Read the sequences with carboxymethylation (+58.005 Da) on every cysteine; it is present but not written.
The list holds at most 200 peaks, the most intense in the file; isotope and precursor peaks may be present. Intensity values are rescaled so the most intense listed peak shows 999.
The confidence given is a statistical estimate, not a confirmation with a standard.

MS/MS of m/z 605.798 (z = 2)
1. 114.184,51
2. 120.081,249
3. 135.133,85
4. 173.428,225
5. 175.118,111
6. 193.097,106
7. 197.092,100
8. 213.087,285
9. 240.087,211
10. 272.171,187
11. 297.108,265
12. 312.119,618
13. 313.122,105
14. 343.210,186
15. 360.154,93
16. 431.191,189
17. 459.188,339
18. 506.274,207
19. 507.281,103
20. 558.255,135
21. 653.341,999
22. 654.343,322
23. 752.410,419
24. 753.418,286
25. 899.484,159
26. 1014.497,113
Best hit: (+27.99)-APDFVFYAPR, probability 90%
Chemical formula: C59H79N13O15
Explained intensity: 85%
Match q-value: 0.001
Matched peaks:
- Imm-F, 120.081
- y1+, 175.118
- b2+, 197.092
- internal PD, 213.087
- y2+, 272.171
- b3+, 312.119
- b3+ isotope, 313.122
- y3+, 343.210
- internal PDF, 360.154
- a4+, 431.191
- b4+, 459.188
- y4+, 506.274
- y4+ isotope, 507.281
- b5+, 558.255
- y5+, 653.341
- y5+ isotope, 654.343
- y6+, 752.410
- y6+ isotope, 753.418
- y7+, 899.484
- y8+, 1014.497

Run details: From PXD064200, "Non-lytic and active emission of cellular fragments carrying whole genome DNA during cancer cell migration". The sample is from Mus musculus. The enzyme used for digestion was trypsin. Data acquired on Orbitrap Fusion.